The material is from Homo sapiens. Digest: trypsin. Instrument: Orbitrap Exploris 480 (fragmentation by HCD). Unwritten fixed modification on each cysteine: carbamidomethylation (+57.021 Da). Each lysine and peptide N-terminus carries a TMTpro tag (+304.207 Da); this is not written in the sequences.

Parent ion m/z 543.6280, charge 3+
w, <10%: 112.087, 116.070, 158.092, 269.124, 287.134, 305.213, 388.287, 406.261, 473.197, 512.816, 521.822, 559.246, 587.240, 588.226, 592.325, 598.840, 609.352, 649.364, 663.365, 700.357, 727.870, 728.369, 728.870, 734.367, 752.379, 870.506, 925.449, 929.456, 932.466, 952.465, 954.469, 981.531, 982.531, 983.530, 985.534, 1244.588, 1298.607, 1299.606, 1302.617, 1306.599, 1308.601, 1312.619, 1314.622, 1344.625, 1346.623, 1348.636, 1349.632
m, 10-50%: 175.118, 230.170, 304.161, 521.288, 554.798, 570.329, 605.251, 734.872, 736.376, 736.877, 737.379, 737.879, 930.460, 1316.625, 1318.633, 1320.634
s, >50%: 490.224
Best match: TDAKN[Deamidated]GEER [firm, 99%]
Calculated mass: 1627.8663 Da
Error: -2.5 ppm
Bond coverage: 8 of 8
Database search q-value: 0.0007
Source protein: Leiomodin-1 (LMOD1, P29536)
Ion assignments: 175.118 y1, 304.161 y2, 490.224 y4, 605.251 y5, 554.798 y7(2+), 406.261 b1, 521.288 b2, 592.325 b3, 512.816 b4(2+), 570.329 b5(2+), 598.840 b6(2+), 663.365 b7(2+), 158.092 y1-17, 287.134 y2-17, 473.197 y4-17, 587.240 y5-18, 588.226 y5-17, 112.087 R-17 immonium, 305.213 intact tag